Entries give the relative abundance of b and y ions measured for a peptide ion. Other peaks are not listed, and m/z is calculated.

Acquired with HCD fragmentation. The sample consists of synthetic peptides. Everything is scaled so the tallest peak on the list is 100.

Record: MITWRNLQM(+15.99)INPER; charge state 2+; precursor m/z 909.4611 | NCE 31
175.1190 100 y1
245.1318 18 b2
346.1795 17 b3
401.2143 55 y3
515.2573 33 y4
628.3413 17 y5
688.3599 22 b5
802.4028 9 b6
903.4353 15 y7
1016.5193 10 y8
1043.5455 20 b8
1130.5623 24 y9
1303.6649 9 b10
1417.7079 31 b11
1643.8032 24 b13

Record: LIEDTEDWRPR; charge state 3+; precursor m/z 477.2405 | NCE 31
175.1190 5 y1
214.6400 1 y3 2+
227.1754 9 b2
272.1717 12 y2
307.6797 63 y4 2+
365.1932 7 y5 2+
428.2728 1 y3
429.7145 2 y6 2+
471.2449 2 b4
480.2383 40 y7 2+
537.7518 19 y8 2+
602.2731 100 y9 2+
614.3521 10 y4
658.8151 30 y10 2+
729.3791 1 y5
858.4217 1 y6
959.4694 1 y7
1074.4963 1 y8

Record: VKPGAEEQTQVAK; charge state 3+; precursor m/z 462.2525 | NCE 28
147.1128 20 y1
218.1499 21 y2
228.1707 35 b2
317.2183 14 y3
420.2165 5 b8 2+
445.2769 12 y4
546.3246 45 y5
579.2935 100 y11 2+
643.3409 30 y12 2+
674.3832 21 y6
711.3672 7 b7
803.4258 15 y7
1060.5270 5 y10

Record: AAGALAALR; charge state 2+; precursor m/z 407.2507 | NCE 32
143.0815 49 b2
175.1190 26 y1
200.1030 61 b3
215.6423 1 y4 2+
271.1401 18 b4
272.1843 6 y5 2+
288.2030 6 y2
307.7029 1 y6 2+
336.2136 1 y7 2+
359.2401 27 y3
371.7321 1 y8 2+
384.2242 8 b5
430.2773 89 y4
455.2613 1 b6
543.3613 62 y5
614.3984 15 y6
671.4199 100 y7
742.4570 10 y8

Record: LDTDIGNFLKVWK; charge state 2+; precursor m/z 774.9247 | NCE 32
147.1128 21 y1
229.1183 60 b2
330.1660 17 b3
333.1921 50 y2
445.1929 64 b4
467.7791 1 y7 2+
496.2898 7 y8 2+
552.8318 24 y9 2+
558.2770 9 b5
560.3555 25 y4
610.3453 8 y10 2+
615.2985 3 b6
660.8691 37 y11 2+
673.4396 15 y5
718.3826 13 y12 2+
729.3414 2 b7
820.5080 16 y6
876.4098 10 b8
934.5509 17 y7
989.4938 7 b9
991.5724 100 y8
1104.6564 23 y9
1117.5887 1 b10
1216.6572 16 b11
1219.6833 15 y10
1320.7311 10 y11
1402.7366 3 b12
1435.7579 5 y12

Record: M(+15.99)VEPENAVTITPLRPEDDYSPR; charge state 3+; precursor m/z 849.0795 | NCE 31
175.1190 2 y1
247.1111 40 b2
272.1717 3 y2
359.2037 1 y3
376.1537 40 b3
473.2065 1 b4
522.2671 27 y4
567.7623 1 y9 2+
602.2490 1 b5
637.2940 13 y5
672.8307 7 y11 2+
723.3546 8 y12 2+
752.3210 2 y6
779.8966 6 y13 2+
787.3291 1 b7
830.4205 24 y14 2+
879.9547 17 y15 2+
915.4733 10 y16 2+
972.4947 15 y17 2+
978.4163 3 y8
1037.0160 5 y18 2+
1085.5424 100 y19 2+
1150.0637 18 y20 2+
1199.5979 2 y21 2+
1344.6543 1 y11

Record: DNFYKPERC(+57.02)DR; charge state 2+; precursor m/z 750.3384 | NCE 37
175.1190 71 y1
230.0771 100 b2
290.1459 3 y2
377.1456 37 b3
416.6902 8 y6 2+
450.1765 7 y3
480.7376 10 y7 2+
540.2089 2 b4
562.2693 9 y8 2+
606.2776 4 y4
635.8035 9 y9 2+
663.2826 2 b10 2+
668.3038 1 b5
692.8250 64 y10 2+
765.3566 1 b6
832.3730 7 y6
894.3992 2 b7
960.4680 2 y7
1050.5004 1 b8
1123.5312 1 y8
1210.5310 9 b9
1325.5579 20 b10

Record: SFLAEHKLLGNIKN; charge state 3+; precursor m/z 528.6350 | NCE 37
133.0608 24 y1
235.1077 100 b2
261.1557 66 y2
348.1918 16 b3
374.2398 10 y3
407.2163 1 b7 2+
419.2289 3 b4
450.2873 2 y8 2+
463.7584 3 b8 2+
488.2827 4 y4
518.8167 20 y9 2+
545.3042 26 y5
583.3380 8 y10 2+
605.8326 2 b11 2+
618.8566 24 y11 2+
658.3882 22 y6
675.3986 27 y12 2+
685.3304 2 b6
771.4723 17 y7
813.4254 5 b7
899.5673 15 y8
926.5094 3 b8
1036.6262 5 y9
1210.6578 2 b11
1236.7059 2 y11

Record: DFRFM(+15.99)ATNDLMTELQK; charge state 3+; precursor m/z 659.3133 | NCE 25
147.1128 25 y1
263.1026 5 b2
275.1714 7 y2
309.6765 4 y5 2+
357.1574 6 b5 2+
375.1967 8 y6 2+
388.2554 11 y3
392.6760 6 b6 2+
419.2037 6 b3
431.7388 6 y7 2+
443.1998 19 b7 2+
500.2213 6 b8 2+
517.2980 14 y4
557.7347 68 b9 2+
566.2722 4 b4
614.2768 22 b10 2+
618.3457 72 y5
679.7970 4 b11 2+
713.3076 15 b5
730.3209 3 b12 2+
749.3862 100 y6
784.3447 14 b6
862.4703 21 y7
885.3923 12 b7
977.4972 15 y8
999.4353 5 b8
1091.5402 14 y9
1114.4623 23 b9
1227.5463 5 b10

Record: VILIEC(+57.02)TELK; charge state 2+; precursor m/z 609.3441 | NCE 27
147.1128 2 y1
213.1598 52 b2
260.1969 3 y2
326.2438 20 b3
389.2395 1 y3
390.1838 1 y6 2+
439.3279 2 b4
446.7259 2 y7 2+
490.2871 2 y4
503.2679 9 y8 2+
559.8099 2 y9 2+
650.3178 10 y5
779.3604 46 y6
892.4445 46 y7
1005.5285 100 y8
1118.6125 5 y9

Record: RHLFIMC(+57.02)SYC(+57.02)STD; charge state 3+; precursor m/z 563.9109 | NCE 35
134.0448 41 y1
235.0925 35 y2
277.6635 15 b4 2+
294.1673 11 b2
322.1245 8 y3
334.2056 38 b5 2+
399.7258 21 b6 2+
407.2514 36 b3
479.7411 27 b7 2+
554.3198 96 b4
667.4039 100 b5
798.4443 57 b6
958.4750 11 b7
1045.5070 24 b8
1208.5703 12 b9